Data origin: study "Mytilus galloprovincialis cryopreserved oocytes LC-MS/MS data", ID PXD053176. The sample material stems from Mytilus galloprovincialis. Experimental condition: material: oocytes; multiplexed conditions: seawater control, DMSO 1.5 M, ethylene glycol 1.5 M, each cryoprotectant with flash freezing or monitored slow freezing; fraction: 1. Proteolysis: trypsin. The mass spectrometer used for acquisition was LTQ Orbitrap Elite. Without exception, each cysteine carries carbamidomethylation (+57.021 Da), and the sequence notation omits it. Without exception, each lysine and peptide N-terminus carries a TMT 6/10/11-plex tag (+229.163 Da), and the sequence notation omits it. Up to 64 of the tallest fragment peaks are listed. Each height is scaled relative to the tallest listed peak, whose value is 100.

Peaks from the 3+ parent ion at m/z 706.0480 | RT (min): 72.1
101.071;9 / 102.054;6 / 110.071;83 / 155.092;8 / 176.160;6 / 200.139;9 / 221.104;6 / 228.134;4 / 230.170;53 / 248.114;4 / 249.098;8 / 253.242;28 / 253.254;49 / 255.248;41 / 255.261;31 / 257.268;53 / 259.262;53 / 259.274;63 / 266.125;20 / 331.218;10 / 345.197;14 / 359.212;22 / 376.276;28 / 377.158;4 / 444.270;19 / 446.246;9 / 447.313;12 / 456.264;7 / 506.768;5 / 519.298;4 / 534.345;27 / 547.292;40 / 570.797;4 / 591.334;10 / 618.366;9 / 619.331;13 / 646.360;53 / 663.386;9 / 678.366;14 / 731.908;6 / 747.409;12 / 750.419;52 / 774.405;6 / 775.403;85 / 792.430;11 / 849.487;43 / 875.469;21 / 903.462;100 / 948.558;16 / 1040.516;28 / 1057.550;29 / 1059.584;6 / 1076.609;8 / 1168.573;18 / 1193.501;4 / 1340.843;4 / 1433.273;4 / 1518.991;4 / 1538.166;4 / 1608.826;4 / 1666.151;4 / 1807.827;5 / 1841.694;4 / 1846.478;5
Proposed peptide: DTTVEQHQVVSESAK - secure, 99%
Chemical formula: C84[13C]8H152N22[15N]2O32; Mass error: +0.4 ppm; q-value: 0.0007; Source protein: Small ribosomal subunit protein uS2m (MGAL_10B036326, A0A8B6HTW9); Protein's organism: Mytilus galloprovincialis; Neutral mass: 2115.122 Da
Ion assignments:
m/z 903.46: b(6)
m/z 775.40: b(5)
m/z 110.07: immonium H
m/z 646.36: b(4)
m/z 230.17: whole tag
m/z 750.42: y(5)
m/z 849.49: y(6)
m/z 547.29: b(3)
m/z 1040.52: b(7)
m/z 376.28: y(1)
m/z 534.35: y(3)
m/z 875.47: a(6)
m/z 266.13: int. QH
m/z 1168.57: b(8)
m/z 948.56: y(7)
m/z 345.20: b(1)
m/z 447.31: y(2)
m/z 747.41: a(5)
m/z 618.37: a(4)
m/z 663.39: y(4)
m/z 200.14: int. QV-28
m/z 446.25: b(2)
m/z 101.07: immonium Q
m/z 1076.61: y(8)
m/z 1059.58: y(8)-17
m/z 102.05: immonium E
m/z 519.30: a(3)
m/z 228.13: int. QV